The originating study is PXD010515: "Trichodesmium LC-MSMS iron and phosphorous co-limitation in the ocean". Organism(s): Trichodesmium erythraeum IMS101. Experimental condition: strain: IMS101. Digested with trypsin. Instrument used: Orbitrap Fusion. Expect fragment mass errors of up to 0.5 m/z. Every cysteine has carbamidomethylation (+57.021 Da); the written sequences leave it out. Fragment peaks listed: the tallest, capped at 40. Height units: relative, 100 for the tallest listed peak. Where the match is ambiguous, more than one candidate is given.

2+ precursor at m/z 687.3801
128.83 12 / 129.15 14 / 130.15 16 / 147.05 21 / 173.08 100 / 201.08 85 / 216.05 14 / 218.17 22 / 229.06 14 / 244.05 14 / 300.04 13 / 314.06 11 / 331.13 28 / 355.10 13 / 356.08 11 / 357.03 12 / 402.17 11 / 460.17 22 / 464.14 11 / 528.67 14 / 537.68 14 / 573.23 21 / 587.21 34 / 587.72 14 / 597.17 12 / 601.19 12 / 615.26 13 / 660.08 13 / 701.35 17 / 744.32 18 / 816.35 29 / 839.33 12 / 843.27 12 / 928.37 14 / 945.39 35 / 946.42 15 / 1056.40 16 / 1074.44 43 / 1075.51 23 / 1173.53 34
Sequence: SLVEEDKIELAK
Reliability: near certain
PTMs: none; Precursor mass error: +0.5 ppm; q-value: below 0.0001; Protein: Phosphoglycerate kinase (pgk, Q10Z46); Measured neutral mass: 1372.746 Da; Stretches of unproven order: S1-L2
Marked peaks:
y1 147.05
a2 173.08
b2 201.08
y2 218.17
b3 300.04
y3-NH3 314.06
y3 331.13
y4 460.17
y8-H2O^2 464.14
y9-H2O^2 528.67
y9^2 537.68
y5 573.23
y10^2 587.21
y6 701.35
y7 816.35
y8-NH3 928.37
y8 945.39
y8 iso1 946.42
y9-H2O 1056.40
y9 1074.44
y9 iso1 1075.51
y10 1173.53